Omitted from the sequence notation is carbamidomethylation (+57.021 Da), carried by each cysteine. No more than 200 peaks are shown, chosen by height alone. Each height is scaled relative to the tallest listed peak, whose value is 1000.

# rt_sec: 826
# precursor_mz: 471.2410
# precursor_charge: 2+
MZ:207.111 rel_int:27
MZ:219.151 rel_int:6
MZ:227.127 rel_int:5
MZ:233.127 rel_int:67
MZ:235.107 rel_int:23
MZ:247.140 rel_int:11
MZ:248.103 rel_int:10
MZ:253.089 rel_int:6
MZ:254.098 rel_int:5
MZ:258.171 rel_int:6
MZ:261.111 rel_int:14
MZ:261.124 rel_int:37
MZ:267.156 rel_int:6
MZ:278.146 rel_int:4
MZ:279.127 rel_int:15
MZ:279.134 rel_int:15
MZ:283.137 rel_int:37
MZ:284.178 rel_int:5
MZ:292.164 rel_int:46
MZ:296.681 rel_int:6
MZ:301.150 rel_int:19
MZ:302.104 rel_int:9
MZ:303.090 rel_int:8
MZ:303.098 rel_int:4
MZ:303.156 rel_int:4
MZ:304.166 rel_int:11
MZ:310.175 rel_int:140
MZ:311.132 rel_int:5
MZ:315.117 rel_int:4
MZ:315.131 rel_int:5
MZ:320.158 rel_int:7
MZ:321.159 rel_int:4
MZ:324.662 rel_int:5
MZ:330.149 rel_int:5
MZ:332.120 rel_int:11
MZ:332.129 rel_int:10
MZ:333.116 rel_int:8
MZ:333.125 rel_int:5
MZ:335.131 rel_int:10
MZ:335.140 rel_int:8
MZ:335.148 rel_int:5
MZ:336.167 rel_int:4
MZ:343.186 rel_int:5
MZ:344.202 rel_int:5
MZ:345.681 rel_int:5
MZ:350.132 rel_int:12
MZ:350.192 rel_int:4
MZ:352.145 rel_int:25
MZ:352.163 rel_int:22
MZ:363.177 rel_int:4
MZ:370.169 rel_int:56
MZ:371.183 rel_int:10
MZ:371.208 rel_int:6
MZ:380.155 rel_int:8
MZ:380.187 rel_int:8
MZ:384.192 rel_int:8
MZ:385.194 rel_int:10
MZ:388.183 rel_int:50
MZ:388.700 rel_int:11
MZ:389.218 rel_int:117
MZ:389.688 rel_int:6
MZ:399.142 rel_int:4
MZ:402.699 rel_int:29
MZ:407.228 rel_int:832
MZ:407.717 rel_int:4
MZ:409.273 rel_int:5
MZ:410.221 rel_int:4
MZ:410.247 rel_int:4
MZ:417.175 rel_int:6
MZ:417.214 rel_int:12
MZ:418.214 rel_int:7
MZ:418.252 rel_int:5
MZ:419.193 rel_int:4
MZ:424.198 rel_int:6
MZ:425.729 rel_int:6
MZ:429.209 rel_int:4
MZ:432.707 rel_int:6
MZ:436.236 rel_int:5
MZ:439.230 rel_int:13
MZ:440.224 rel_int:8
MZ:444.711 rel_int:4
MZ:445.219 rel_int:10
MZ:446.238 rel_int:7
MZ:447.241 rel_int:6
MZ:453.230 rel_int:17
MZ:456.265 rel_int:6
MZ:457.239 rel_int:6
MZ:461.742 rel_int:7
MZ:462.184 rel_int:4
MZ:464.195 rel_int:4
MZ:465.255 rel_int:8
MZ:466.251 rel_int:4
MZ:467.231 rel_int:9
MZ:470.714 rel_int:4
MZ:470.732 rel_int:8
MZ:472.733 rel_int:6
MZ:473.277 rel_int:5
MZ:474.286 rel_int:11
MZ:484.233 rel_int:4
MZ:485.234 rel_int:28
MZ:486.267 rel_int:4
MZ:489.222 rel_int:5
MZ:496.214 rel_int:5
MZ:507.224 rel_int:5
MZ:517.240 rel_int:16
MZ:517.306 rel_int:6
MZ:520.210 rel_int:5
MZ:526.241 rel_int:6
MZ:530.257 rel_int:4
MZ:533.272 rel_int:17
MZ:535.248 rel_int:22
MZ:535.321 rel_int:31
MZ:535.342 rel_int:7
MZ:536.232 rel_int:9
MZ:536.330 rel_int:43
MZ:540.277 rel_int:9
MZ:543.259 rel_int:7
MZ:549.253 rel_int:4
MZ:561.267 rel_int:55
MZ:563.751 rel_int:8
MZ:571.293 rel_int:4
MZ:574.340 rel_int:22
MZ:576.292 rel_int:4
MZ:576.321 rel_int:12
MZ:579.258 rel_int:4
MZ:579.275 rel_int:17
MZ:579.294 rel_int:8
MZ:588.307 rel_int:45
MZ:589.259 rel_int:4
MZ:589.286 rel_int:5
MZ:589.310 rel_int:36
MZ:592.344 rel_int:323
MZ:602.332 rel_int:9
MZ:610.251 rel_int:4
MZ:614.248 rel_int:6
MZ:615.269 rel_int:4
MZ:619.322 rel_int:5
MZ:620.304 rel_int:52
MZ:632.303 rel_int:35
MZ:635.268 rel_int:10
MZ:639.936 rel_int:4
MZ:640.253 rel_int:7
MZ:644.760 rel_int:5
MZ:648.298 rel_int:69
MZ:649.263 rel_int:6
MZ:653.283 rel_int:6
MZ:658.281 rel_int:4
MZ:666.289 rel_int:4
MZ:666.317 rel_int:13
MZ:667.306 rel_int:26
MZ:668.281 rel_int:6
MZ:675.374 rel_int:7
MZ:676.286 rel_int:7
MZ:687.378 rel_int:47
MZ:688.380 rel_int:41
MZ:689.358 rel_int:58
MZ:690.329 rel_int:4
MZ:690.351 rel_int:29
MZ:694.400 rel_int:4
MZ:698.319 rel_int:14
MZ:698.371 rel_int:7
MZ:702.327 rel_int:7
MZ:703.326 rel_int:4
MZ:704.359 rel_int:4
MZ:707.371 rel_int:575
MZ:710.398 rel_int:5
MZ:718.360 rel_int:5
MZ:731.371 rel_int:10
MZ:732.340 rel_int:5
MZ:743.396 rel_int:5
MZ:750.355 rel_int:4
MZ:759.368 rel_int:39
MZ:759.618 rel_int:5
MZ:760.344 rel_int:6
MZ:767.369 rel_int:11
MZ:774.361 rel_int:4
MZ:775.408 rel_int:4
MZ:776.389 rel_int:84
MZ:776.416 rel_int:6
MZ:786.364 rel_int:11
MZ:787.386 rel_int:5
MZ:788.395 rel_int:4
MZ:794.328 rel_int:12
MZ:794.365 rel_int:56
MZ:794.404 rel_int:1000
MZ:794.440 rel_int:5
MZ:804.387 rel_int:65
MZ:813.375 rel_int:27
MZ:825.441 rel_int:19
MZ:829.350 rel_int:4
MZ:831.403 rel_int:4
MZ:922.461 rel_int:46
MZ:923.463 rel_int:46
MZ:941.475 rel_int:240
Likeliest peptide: FSDGKPYK
P(correct): 99%
Molecular formula: C44H64N10O13; Calculated monoisotopic mass: 940.4654 Da; Explained intensity: 67%; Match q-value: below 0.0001; Protein match: Acetyl-coenzyme A carboxylase carboxyl transferase subunit beta (accD, B8H660); Residues: 106-113; Measured neutral mass: 940.467 Da; Order taken from the database: Y7-K8
Explained peaks:
mz,ion
310.175,y2
407.228,y3
535.321,y4
592.344,y5
707.371,y6
794.404,y7
235.107,b2
350.132,b3
535.248,b5
632.303,b6
292.164,y2-H2O
389.218,y3-H2O
689.358,y6-H2O
776.389,y7-H2O
388.700,y7-H2O++
332.120,b3-H2O
517.240,b5-H2O
615.269,b6-NH3
207.111,a2
941.475,parent
233.127,internal PY-CO
261.124,internal PY
301.150,internal DGK
388.183,internal SDGK
446.238,internal GKPY
333.125,b3-H2O 13C

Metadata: Material from Caulobacter vibrioides NA1000 was analysed. Experimental condition: strain: NA1000; material: whole cells. Cleaved with trypsin. The instrument in this experiment was timsTOF Pro.